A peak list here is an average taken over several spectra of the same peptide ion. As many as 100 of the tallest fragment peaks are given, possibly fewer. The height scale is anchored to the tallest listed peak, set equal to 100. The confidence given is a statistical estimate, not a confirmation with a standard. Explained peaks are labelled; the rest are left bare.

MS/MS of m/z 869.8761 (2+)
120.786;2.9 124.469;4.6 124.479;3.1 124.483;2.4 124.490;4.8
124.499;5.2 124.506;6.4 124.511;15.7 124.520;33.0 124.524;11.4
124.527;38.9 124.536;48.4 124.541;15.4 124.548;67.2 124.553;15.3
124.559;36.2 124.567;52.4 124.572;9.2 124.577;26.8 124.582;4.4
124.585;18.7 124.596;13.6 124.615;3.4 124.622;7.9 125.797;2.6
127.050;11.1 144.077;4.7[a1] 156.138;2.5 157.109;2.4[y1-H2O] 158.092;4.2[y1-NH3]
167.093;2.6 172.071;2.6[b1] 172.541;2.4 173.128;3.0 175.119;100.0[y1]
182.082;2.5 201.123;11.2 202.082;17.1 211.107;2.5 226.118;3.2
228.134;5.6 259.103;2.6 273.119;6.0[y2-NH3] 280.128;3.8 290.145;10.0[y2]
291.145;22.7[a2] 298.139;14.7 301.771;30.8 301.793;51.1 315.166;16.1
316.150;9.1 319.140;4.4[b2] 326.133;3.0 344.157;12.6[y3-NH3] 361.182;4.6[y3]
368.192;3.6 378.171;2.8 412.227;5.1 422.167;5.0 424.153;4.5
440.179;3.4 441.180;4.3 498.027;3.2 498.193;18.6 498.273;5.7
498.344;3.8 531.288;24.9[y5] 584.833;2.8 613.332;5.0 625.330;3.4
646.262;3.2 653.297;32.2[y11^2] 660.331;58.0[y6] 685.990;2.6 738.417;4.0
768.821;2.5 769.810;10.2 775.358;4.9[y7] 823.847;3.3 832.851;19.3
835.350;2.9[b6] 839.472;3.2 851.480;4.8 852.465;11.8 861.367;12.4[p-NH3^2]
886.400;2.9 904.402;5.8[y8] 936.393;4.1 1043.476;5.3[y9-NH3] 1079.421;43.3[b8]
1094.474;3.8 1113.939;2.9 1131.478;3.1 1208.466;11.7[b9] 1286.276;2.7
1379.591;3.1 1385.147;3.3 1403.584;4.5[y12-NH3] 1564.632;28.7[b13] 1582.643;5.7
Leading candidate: [+57.0215]-NFDNMREDEGLADR, probability 99%
Elemental formula: C69H107N23O28S; Intensity explained: 33%

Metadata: Material from Escherichia coli was analysed. Note that fragmentation was by HCD.